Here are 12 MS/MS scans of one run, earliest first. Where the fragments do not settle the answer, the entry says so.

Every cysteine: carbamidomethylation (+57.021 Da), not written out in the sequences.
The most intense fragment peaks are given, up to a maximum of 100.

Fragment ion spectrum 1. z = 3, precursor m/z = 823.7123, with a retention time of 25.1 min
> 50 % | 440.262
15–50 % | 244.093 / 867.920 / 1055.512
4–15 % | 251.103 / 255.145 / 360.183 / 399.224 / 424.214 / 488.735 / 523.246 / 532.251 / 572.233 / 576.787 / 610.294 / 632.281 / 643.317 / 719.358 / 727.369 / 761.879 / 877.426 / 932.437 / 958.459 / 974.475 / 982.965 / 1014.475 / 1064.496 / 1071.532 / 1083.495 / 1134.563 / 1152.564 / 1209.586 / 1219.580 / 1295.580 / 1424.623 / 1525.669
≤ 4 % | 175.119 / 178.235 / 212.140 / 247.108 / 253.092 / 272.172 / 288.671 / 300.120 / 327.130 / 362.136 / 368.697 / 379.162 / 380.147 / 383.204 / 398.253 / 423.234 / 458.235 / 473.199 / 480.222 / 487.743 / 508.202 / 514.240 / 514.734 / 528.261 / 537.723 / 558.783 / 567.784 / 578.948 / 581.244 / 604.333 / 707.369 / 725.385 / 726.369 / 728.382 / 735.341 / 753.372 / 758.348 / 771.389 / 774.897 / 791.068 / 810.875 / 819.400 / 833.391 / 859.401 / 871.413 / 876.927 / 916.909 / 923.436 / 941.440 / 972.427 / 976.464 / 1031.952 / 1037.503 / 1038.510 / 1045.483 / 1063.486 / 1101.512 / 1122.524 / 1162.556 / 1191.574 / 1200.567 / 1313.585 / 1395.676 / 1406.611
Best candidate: RQLS[Phospho]HDQESVGPPSLDGQHSSK [firm, 99%]
Modifications: phosphorylation on S4
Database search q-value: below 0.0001
Peak assignments: b6-H3PO4²⁺ at 360.18, b3 at 398.25, b7-H3PO4²⁺ at 424.21, y4 at 458.24, b7²⁺ at 473.20, b8-H3PO4²⁺ at 488.74, y10²⁺ at 528.26, b9-H3PO4²⁺ at 532.25, b8²⁺ at 537.72, y11-H2O²⁺ at 567.78, b9-H2O²⁺ at 572.23, y11²⁺ at 576.79, b9²⁺ at 581.24, b5-H3PO4 at 604.33, b11-H3PO4²⁺ at 610.29, y6 at 643.32, b6-H3PO4 at 719.36, y7 at 758.35, y8 at 871.41, y9-NH3 at 941.44, y9 at 958.46, b8-H3PO4 at 976.46, y10-H2O at 1037.50, y10-H2O iso1 at 1038.51, y10 at 1055.51, b9-H3PO4 at 1063.49, y11-H2O at 1134.56, y11 at 1152.56, b10-H3PO4 at 1162.56, y12-H2O at 1191.57, y12 at 1209.59, b11-H3PO4 at 1219.58, y14 at 1395.68

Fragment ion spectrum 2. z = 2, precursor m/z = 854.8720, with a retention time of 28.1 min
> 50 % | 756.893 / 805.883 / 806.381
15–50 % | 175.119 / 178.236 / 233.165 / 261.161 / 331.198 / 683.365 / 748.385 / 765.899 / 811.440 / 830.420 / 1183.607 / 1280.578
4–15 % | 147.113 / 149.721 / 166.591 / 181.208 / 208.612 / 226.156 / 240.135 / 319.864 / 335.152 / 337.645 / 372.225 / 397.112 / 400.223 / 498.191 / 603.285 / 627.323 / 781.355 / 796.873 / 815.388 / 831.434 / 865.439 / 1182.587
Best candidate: FLEQSRS[Phospho]PSVS[Phospho]PSK [fair, 75%]; FLEQS[Phospho]RSPSVS[Phospho]PSK [speculative, 10%]
Localization is not certain.
Peak assignments (top candidate): y1 at 147.11, a2 at 233.17, b2 at 261.16, y3 at 331.20, y4-H3PO4 at 400.22, y4 at 498.19, y7-H3PO4 at 683.37, y7 at 781.36, precursor-H3PO4²⁺ at 805.88, precursor-H3PO4²⁺ iso1 at 806.38, b7-H3PO4 at 830.42, b11-H3PO4 at 1280.58

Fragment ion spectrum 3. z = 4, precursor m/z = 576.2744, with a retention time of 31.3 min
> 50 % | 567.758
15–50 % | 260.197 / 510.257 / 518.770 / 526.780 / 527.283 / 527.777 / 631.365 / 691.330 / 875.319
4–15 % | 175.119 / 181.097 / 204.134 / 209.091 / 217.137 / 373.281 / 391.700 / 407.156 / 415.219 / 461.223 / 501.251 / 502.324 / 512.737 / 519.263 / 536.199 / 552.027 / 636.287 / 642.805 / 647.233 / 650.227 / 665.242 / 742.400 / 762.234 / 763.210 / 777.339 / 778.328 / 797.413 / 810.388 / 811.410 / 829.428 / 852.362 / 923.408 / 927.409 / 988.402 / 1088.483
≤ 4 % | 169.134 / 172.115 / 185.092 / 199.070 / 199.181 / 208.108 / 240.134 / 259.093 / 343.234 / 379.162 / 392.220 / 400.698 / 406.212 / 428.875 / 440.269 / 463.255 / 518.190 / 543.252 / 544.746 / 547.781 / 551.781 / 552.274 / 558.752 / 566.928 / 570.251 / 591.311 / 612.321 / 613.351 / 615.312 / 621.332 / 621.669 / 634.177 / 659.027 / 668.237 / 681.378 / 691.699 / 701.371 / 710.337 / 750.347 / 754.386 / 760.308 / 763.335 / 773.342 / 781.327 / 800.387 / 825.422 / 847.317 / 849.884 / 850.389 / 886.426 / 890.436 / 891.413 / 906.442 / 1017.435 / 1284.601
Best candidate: MIQRGT[Phospho]QKS[Phospho]IIIHTSEDGK [good, 90%]
Modifications: phosphorylation on T6 and phosphorylation on S9
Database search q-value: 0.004
Peak assignments: y2 at 204.13, a2 at 217.14, b8-H3PO4²⁺ at 463.26, precursor-H3PO4⁴⁺ at 551.78, precursor-H3PO4⁴⁺ iso1 at 552.03, precursor-H3PO4⁴⁺ iso2 at 552.27, y11-H3PO4²⁺ at 591.31, y6 at 636.29, y7 at 773.34, b7-H3PO4 at 797.41, y14-H2O²⁺ at 849.88, y14-H2O²⁺ iso1 at 850.39, y8 at 886.43

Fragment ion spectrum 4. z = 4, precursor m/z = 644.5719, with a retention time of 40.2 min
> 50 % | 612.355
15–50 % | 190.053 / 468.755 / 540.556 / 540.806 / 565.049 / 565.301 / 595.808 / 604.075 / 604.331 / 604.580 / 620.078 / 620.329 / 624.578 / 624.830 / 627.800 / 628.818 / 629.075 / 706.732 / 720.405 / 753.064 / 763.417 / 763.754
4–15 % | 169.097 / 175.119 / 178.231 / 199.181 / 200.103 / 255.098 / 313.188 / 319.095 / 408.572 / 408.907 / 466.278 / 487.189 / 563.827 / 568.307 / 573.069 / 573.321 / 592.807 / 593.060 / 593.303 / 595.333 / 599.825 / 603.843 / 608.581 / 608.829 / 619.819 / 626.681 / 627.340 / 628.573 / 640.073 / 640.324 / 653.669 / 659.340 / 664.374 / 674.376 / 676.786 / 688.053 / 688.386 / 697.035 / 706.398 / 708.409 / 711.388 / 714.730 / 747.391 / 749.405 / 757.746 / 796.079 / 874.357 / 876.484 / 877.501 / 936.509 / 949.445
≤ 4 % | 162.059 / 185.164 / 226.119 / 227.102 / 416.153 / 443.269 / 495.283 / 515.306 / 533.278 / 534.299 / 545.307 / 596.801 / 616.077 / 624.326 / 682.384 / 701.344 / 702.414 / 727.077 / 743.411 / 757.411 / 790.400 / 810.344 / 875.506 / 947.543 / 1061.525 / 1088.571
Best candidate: [Acetyl]-M[Oxidation]EPALGSERRS[Phospho]PPGPGVPRPPPR [good, 85%]; [Acetyl]-M[Oxidation]EPALGS[Phospho]ERRSPPGPGVPRPPPR [speculative, 15%]
Localization is not certain.
Modifications: acetylation on the N-terminus, oxidation on M1 and phosphorylation on S11
Peak assignments (top candidate): a1 at 162.06, y1 at 175.12, b1 at 190.05, b2-CH4SO at 255.10, b2 at 319.10, y12³⁺ at 408.57, y12³⁺ iso1 at 408.91, b3 at 416.15, y4 at 466.28, b4 at 487.19, y10²⁺ at 515.31, y11²⁺ at 563.83, y21⁴⁺ at 565.05, y21⁴⁺ iso1 at 565.30, y15³⁺ at 568.31, y12-NH3²⁺ at 603.84, y12²⁺ at 612.36, precursor-H3PO4⁴⁺ at 620.08, precursor-H3PO4⁴⁺ iso1 at 620.33, b11-H3PO4²⁺ at 627.80, precursor-CH4SO⁴⁺ at 628.57, precursor-CH4SO⁴⁺ iso1 at 628.82, precursor-CH4SO⁴⁺ iso2 at 629.08, precursor-H2O⁴⁺ at 640.07, y17³⁺ at 640.32, y18³⁺ at 659.34, b11²⁺ at 676.79, y19³⁺ at 697.04, y6-NH3 at 702.41, y21³⁺ at 753.06, y22³⁺ at 796.08

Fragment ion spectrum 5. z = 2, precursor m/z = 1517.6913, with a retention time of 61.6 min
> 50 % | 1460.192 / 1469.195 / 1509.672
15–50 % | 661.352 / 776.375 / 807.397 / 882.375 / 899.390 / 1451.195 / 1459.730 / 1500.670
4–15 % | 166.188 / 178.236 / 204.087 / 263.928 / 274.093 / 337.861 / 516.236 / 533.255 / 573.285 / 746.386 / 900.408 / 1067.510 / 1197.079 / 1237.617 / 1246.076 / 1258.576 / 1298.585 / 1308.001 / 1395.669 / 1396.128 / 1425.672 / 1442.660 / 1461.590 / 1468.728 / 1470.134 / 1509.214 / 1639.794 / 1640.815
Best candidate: QGFPDRES[Phospho]PVSDLTSTGLYQDKQEEK [tentative, 60%]; QGFPDRESPVS[Phospho]DLTSTGLYQDKQEEK [speculative, 25%]
Localization is not certain.
Peak assignments (top candidate): y4-NH3 at 516.24, y4 at 533.26, y5 at 661.35, y6 at 776.38, b16²⁺ at 899.39, y8 at 1067.51, y10 at 1237.62, b25-H3PO4²⁺ at 1395.67, y12 at 1425.67, precursor-H3PO4²⁺ at 1468.73, y14 at 1639.79

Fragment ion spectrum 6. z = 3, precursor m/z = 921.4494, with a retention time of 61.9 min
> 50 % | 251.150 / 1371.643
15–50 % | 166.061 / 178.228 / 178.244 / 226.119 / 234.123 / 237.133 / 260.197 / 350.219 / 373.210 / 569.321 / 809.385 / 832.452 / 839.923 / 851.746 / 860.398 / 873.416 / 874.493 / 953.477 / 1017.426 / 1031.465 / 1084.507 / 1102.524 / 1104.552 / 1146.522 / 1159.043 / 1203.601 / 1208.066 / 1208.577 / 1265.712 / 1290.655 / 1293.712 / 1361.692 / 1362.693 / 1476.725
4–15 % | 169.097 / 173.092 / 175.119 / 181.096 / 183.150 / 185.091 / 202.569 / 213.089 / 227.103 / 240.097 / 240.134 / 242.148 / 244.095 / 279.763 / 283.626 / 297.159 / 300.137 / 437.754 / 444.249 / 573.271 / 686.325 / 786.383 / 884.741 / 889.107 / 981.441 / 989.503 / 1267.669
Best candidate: MPALRPPS[Phospho]PGPPLPQASQEEGTAPEK [good, 90%]
Modifications: phosphorylation on S8
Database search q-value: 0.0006
Peak assignments: internal-PQA at 297.16, b3 at 300.14, y3 at 373.21, y4 at 444.25, b5 at 569.32, y13²⁺ at 686.33, b8-H3PO4 at 832.45, y16²⁺ at 839.92, y8 at 860.40, b10 at 1084.51, y11 at 1146.52, b13-H3PO4 at 1293.71, y13 at 1371.64

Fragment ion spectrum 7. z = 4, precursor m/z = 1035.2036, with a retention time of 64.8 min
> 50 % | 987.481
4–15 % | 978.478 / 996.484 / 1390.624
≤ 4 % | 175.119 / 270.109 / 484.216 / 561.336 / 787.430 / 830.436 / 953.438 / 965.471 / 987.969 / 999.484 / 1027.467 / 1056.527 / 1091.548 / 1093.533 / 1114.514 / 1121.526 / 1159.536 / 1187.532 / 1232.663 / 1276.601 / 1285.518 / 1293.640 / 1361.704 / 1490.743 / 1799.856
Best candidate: FEDYLREPAPGDPGCGPEELRPPS[Phospho]PAS[Phospho]PEGPDTGQKK [tentative, 60%]
Peak assignments: y5 at 561.34, y8 at 830.44, b7 at 953.44, y10 at 1056.53, a9 at 1093.53, b9 at 1121.53, y13-H3PO4 at 1293.64, b12 at 1390.62

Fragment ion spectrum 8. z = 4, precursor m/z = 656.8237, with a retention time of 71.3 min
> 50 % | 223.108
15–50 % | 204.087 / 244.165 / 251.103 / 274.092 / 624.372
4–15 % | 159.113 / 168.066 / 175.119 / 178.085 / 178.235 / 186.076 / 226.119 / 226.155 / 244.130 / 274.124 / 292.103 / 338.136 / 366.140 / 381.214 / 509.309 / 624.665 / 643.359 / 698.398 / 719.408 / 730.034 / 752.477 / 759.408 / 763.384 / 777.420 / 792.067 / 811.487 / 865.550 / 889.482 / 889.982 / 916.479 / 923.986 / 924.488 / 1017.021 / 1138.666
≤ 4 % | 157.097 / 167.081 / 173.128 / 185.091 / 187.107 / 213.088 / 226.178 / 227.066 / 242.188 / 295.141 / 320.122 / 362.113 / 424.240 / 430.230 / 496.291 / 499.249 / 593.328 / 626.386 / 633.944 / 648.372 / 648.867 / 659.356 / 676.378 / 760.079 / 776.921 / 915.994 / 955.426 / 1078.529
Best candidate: SYSVDKS[Phospho]PQDEGLCLLKPPSVPK [firm, 98%]
Modifications: phosphorylation on S7
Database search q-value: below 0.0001
Peak assignments: internal-PS-CO at 157.10, internal-SV-CO at 159.11, internal-PS-H2O at 167.08, internal-PS at 185.09, internal-SV at 187.11, a2 at 223.11, internal-PQ at 226.12, y2-H2O at 226.16, internal-LK at 242.19, internal-DK at 244.13, y2 at 244.17, b2 at 251.10, internal-LC at 274.12, b3-H2O at 320.12, b3 at 338.14, internal-PPSV at 381.21, internal-SVDK at 430.23, y5-H2O at 509.31, y16³⁺ at 593.33, y6 at 624.37, y11²⁺ at 626.39, y13²⁺ at 719.41, y19³⁺ at 730.03, y7 at 752.48, y14²⁺ at 776.92, y14²⁺ iso1 at 777.42, y21³⁺ at 792.07, y8 at 865.55, y16²⁺ at 889.48, y16²⁺ iso1 at 889.98, y17-H3PO4²⁺ at 923.99, y17-H3PO4²⁺ iso1 at 924.49, y10 at 1138.67

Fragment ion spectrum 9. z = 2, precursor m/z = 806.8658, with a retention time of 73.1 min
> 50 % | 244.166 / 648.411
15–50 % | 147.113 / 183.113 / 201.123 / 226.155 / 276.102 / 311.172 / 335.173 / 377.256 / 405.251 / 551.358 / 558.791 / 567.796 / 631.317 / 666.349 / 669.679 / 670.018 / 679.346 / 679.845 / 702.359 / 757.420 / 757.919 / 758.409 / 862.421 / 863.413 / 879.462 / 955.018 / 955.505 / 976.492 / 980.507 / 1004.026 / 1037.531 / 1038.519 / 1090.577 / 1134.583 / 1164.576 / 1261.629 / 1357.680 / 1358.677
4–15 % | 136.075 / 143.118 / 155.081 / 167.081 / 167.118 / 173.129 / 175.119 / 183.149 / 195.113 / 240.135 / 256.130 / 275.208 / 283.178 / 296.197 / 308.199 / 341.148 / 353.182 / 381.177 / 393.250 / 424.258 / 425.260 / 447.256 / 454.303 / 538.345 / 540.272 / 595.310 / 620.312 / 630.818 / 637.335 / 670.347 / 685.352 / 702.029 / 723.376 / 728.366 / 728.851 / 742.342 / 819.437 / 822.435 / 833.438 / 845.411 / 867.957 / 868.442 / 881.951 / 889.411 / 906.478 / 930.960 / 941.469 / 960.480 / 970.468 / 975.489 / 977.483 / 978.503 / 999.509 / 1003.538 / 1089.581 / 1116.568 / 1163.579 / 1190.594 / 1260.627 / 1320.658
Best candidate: [Gln->pyro-Glu]-QS[Phospho]SLPGTGGVASDFVK [tentative, 50%]; [Gln->pyro-Glu]-QSS[Phospho]LPGTGGVASDFVK [tentative, 50%]
Localization is not certain.
Peak assignments (top candidate): y1 at 147.11, b4-H3PO4 at 381.18, y3 at 393.25, y12-H2O²⁺ at 558.79, y12²⁺ at 567.80, y5 at 595.31, y6 at 666.35, y15-H3PO4²⁺ at 702.36, y15-H2O²⁺ at 742.34, y8 at 822.44, y9 at 879.46, y10 at 980.51, y11 at 1037.53, y12-H2O at 1116.57, y12 at 1134.58

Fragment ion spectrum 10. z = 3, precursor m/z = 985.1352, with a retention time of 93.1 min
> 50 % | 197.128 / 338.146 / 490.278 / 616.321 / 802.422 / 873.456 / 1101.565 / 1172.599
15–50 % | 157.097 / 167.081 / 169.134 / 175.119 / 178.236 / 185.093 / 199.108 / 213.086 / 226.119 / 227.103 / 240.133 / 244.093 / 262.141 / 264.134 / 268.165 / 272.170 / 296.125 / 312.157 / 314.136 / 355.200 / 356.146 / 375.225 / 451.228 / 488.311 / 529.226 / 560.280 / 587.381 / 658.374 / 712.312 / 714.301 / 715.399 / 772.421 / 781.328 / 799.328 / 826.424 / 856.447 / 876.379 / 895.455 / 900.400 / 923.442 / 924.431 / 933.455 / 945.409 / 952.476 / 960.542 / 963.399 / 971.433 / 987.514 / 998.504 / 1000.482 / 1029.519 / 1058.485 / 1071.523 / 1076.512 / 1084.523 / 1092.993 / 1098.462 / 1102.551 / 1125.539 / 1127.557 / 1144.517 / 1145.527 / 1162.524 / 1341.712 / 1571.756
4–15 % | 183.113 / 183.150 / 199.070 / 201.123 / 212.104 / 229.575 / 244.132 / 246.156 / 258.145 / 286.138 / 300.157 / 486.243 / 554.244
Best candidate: SKTDLLNPEEAEDQLADIASVGS[Phospho]PFAR [firm, 99%]
Modifications: phosphorylation on S23
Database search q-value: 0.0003
Peak assignments: y1 at 175.12, b2-NH3 at 199.11, internal-ASV-H2O at 240.13, y2 at 246.16, internal-ASV at 258.15, b3-NH3 at 300.16, internal-PEE at 356.15, y4 at 490.28, y6-H3PO4 at 616.32, b6 at 658.37, y6 at 714.30, y7-H3PO4 at 715.40, b7 at 772.42, y8-H3PO4 at 802.42, y9-H3PO4 at 873.46, y8 at 900.40, precursor-H3PO4³⁺ at 952.48, y9 at 971.43, b9 at 998.50, y10 at 1084.52, y11-H3PO4 at 1101.57, b10 at 1127.56, y12-H3PO4 at 1172.60

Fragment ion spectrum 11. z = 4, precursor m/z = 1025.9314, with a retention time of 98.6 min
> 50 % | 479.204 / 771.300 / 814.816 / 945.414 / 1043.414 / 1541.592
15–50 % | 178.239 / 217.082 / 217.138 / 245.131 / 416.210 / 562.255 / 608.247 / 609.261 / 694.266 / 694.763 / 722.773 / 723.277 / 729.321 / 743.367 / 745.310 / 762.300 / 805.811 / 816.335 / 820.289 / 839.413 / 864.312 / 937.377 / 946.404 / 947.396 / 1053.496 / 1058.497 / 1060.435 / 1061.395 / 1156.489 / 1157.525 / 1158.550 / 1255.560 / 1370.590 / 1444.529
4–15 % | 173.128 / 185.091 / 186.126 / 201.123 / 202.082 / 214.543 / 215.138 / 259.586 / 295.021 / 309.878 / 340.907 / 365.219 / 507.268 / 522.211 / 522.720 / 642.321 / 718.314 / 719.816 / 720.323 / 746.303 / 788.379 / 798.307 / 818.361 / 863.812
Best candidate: TETRSS[Phospho]VSDLVNSLTSEMLMLSPGS[Phospho]EEDEAHEGCSR [speculative, 30%]; TETRS[Phospho]SVSDLVNSLTSEMLMLSPGS[Phospho]EEDEAHEGCSR [speculative, 25%]; T[Phospho]ETRSSVSDLVNSLTSEMLMLSPGS[Phospho]EEDEAHEGCSR [speculative, 20%]; TET[Phospho]RSSVSDLVNSLTSEMLMLSPGS[Phospho]EEDEAHEGCSR [speculative, 10%]
Localization is not certain.
Peak assignments (top candidate): internal-SL-CO at 173.13, internal-SP at 185.09, internal-SL at 201.12, internal-NS at 202.08, internal-LT at 215.14, internal-SE at 217.08, internal-ML-CO at 217.14, internal-ML at 245.13, y4 at 479.20, b9²⁺ at 522.21, y5 at 608.25, y12-H3PO4²⁺ at 694.27, y12-H3PO4²⁺ iso1 at 694.76, b13-H2O²⁺ at 719.82, b13-H2O²⁺ iso1 at 720.32, y13-H3PO4²⁺ at 722.77, y13-H3PO4²⁺ iso1 at 723.28, b7-H3PO4 at 743.37, y6 at 745.31, y14-H3PO4²⁺ at 771.30, y15-H3PO4²⁺ at 814.82, y7 at 816.34, y14²⁺ at 820.29, y15²⁺ at 863.81, y15²⁺ iso1 at 864.31, b9-H3PO4 at 945.41, b9 at 1043.41, b10-H3PO4 at 1058.50, b10 at 1156.49, b11 at 1255.56, y13-H3PO4 at 1444.53, y14-H3PO4 at 1541.59

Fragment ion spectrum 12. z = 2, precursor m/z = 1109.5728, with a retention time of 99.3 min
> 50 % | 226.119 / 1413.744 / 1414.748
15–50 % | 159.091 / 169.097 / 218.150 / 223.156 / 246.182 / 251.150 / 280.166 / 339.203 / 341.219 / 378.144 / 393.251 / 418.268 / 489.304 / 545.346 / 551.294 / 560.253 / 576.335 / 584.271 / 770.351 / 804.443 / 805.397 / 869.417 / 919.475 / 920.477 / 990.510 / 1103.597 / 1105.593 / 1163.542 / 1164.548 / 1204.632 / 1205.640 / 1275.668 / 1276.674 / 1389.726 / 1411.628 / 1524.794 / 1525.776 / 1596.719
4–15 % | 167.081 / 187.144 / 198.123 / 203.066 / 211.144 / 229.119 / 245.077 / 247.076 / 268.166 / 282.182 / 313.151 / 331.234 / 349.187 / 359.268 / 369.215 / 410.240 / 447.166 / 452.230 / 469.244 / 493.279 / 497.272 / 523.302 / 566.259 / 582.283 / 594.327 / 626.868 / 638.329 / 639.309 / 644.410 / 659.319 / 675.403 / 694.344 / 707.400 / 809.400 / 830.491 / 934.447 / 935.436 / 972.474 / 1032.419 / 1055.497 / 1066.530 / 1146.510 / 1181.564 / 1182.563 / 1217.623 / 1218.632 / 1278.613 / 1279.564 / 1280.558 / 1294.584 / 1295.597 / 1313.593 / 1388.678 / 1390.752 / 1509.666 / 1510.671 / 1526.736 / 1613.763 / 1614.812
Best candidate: LPS[Phospho]LSVQPVSNADWVWLVK [good, 95%]
Modifications: phosphorylation on S3
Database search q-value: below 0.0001
Peak assignments: W immonium at 159.09, b2 at 211.14, y2 at 246.18, b3-H3PO4 at 280.17, y3 at 359.27, b3 at 378.14, b4-H3PO4 at 393.25, internal-PVSNA at 469.24, y4 at 545.35, b5-H2O at 560.25, internal-PVSNAD at 584.27, y5 at 644.41, b6-H2O at 659.32, b7-H3PO4 at 707.40, b7 at 805.40, y6 at 830.49, y10 at 1217.62, y10 iso1 at 1218.63, y12 at 1413.74, y12 iso1 at 1414.75, y13-NH3 at 1524.79

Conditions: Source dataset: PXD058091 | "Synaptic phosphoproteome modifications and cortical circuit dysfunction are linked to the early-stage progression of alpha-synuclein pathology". Sample species: Mus musculus. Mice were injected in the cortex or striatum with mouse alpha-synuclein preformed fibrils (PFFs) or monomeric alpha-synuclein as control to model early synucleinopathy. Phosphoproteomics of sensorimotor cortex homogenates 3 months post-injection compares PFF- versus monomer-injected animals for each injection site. Experimental condition: strain: C57; material: sensorimotor cortex homogenate; treatment: alpha-synuclein preformed fibrils; time: 3 months post-injection; extract: phosphopeptide enrichment (PolyMAC). Digestion protease: trypsin. The instrument was Orbitrap Fusion Lumos, and the fragmentation method was HCD.